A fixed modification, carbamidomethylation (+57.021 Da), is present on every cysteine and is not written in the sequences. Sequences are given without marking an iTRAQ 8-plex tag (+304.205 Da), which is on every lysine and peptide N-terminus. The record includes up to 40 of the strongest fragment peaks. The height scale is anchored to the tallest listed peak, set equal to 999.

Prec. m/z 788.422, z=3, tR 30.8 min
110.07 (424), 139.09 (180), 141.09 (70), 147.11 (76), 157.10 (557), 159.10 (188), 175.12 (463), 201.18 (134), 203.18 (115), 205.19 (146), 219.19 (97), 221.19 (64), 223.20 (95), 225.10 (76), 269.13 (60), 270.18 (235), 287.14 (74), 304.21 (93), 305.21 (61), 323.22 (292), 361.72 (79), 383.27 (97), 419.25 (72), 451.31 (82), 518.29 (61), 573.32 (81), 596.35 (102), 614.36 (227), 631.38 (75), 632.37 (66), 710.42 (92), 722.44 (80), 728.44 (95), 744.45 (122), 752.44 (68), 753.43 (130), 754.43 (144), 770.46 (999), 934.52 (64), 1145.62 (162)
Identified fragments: y1 451.31; y2++ 304.21; y3 722.44; y3++ 361.72; y5 934.52; y7 1145.62; y7++ 573.32; Imm-H 110.07; intact tag 305.21
Plausible peptides:
1. HSTVFDNLPNPDDRK (90%)
PTMs: only the fixed ones | Calculated mass: 2362.2491 Da | Share of listed intensity explained: 18% | Bond coverage: 5 of 14 | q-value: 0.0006 | Observed mass: 2362.244 Da | Residues the ladder does not order: H1-L8, P9-N10, P11-D12

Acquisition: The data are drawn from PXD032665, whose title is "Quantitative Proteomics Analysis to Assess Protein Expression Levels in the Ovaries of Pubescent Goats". The sample analysed here came from Capra hircus. Ovarian proteins extracted, trypsin digested, iTRAQ labelled and pooled; Easy-nLC 1200 C18 nano-LC (60 min gradient) coupled to Orbitrap Exploris 480, nano-ESI positive, data-dependent acquisition with HCD. Sample conditions: strain: Anhui white goat; material: ovary; itraq mix: prepubertal and pubertal ovaries. Proteins were digested with trypsin.